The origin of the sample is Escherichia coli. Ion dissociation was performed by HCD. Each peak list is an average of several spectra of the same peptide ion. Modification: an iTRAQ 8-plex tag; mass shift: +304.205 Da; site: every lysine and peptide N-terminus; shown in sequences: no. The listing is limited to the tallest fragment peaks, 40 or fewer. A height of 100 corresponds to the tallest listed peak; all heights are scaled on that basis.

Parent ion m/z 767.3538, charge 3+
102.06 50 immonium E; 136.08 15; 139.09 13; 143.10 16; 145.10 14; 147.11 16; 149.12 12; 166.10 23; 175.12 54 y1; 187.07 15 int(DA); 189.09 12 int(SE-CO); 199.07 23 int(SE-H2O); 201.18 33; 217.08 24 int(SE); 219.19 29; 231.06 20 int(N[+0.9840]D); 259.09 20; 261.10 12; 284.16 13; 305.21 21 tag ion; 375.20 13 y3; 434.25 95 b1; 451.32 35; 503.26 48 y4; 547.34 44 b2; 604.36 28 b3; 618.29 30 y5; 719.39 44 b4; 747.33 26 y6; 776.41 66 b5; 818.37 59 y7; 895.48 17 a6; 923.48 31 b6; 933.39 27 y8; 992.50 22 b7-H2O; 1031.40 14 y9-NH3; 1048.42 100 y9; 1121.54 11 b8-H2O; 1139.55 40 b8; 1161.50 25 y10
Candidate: EIGN[+0.9840]GFSELN[+0.9840]DAEDQAER - very high, 99%
Elemental formula: C88[13C]7H146N25[15N]O40; Theoretical neutral mass: 2299.0395 Da; Share of listed intensity explained: 79%; Bond coverage: 15 of 17; Source protein: Lysine--tRNA ligase, heat inducible (lysU, P0A8N5)